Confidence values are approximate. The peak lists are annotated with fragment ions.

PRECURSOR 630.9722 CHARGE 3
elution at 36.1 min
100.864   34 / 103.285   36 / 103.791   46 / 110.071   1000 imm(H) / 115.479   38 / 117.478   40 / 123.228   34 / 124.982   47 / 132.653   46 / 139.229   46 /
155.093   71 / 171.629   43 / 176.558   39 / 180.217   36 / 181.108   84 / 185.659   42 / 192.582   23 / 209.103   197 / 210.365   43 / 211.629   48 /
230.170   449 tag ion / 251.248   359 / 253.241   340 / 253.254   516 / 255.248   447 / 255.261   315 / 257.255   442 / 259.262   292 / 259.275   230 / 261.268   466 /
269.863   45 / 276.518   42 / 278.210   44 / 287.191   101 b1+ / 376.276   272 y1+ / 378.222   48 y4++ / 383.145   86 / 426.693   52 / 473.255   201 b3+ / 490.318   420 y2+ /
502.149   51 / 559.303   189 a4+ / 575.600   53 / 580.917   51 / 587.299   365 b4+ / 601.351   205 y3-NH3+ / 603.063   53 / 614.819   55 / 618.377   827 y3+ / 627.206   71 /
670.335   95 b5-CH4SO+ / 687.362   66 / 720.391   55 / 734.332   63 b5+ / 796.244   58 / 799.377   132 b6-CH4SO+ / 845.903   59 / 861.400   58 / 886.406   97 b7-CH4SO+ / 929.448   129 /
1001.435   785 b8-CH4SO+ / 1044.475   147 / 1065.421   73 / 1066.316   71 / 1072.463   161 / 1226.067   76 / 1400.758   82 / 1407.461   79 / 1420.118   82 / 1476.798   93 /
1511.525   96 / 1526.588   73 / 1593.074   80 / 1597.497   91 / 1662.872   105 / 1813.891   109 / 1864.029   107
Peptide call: [TMT6plex]-GGENM[Oxidation]ESDAHQNK[TMT6plex]
How sure: near certain
Theoretical neutral mass: 1889.8943 Da | Precursor mass error: +0.2 ppm | Share of listed intensity explained: 43% | Cleavages seen: 8 of 12 | Residues whose order the peaks leave open: G2-E3, E6-A9

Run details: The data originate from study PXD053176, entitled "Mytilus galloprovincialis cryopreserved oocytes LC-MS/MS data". Sampled organism(s): Mytilus galloprovincialis. The proteins had been digested by trypsin. Instrument of acquisition: LTQ Orbitrap Elite.